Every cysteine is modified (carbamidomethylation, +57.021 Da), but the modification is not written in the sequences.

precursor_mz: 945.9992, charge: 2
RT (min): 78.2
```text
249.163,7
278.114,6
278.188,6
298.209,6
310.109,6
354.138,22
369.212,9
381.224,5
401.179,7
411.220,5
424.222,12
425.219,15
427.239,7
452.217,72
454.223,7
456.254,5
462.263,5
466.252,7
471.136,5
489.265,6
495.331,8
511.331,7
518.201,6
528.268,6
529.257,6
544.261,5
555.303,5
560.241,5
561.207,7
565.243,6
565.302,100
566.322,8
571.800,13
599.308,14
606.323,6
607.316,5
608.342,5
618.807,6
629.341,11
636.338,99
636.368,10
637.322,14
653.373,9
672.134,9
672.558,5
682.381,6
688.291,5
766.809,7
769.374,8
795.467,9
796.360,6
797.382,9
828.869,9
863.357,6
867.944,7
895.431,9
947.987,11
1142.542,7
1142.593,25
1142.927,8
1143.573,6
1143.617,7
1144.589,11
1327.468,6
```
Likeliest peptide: (+27.99)-LFYLALPPSVYHDVTK (prob. 0.40)
Observed mass: 1889.984 Da
Fragment ions:
b4: 565.302
b5: 636.338
b3: 452.217
y10: 1142.593
y5: 599.308
y10^2: 571.800
a3: 424.222
y4: 462.263
a5: 608.342

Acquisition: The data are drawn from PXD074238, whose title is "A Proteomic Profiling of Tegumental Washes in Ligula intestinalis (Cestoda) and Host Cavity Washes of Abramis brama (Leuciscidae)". Digestion enzyme: trypsin. The measurements were made on timsTOF Pro.